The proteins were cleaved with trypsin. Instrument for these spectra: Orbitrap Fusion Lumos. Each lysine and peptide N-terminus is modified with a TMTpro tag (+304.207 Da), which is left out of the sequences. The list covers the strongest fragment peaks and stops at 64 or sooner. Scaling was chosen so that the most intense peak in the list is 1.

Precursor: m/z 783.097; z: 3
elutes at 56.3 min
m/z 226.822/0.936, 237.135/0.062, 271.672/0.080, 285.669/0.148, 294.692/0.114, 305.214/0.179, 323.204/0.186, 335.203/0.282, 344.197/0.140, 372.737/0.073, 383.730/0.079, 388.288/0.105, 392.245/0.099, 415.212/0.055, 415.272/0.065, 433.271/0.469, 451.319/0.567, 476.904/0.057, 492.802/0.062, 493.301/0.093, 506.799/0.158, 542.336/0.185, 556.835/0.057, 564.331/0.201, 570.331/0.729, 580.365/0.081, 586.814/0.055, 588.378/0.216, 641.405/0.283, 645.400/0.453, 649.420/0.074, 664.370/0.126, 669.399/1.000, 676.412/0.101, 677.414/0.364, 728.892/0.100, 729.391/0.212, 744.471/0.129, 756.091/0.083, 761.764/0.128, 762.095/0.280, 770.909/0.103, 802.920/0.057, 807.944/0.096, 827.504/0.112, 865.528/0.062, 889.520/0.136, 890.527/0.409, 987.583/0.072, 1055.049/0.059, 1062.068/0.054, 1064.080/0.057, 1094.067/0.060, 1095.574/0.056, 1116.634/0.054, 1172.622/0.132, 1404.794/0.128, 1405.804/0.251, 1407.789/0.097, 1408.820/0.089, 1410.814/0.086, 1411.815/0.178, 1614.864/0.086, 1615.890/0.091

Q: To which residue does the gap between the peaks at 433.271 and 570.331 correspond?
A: Delta = 137.060; match: histidine (H) (residue mass 137.059).

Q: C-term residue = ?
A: Lysine, K.

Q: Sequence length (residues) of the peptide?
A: The peptide is 15 residues long.

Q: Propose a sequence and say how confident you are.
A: QHVPVFVTDEM(ox)VGHK, probability 0.99

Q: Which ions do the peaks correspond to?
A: 237.135 is internal HV | 285.669 is b2²⁺ | 294.692 is y2²⁺ | 305.214 is tag ion | 323.204 is y3²⁺ | 335.203 is b3²⁺ | 344.197 is internal PVF | 372.737 is y4²⁺ | 383.730 is b4²⁺ | 433.271 is b1 | 451.319 is y1 | 506.799 is b6²⁺ | 542.336 is a2 | 570.331 is b2 | 588.378 is y2 | 641.405 is a3 | 645.400 is y3 | 664.370 is b9²⁺ | 669.399 is b3 | 728.892 is b10²⁺ | 744.471 is y4 | 761.764 is prec-CH4SO³⁺ | 762.095 is prec-CH4SO³⁺ isotope | 827.504 is y5-CH4SO | 865.528 is b5 | 1172.622 is y8-CH4SO

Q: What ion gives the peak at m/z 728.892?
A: The annotation at m/z 728.892 is b10²⁺, which stands for the first 10 residues (QHVPVFVTDE), charge 2+.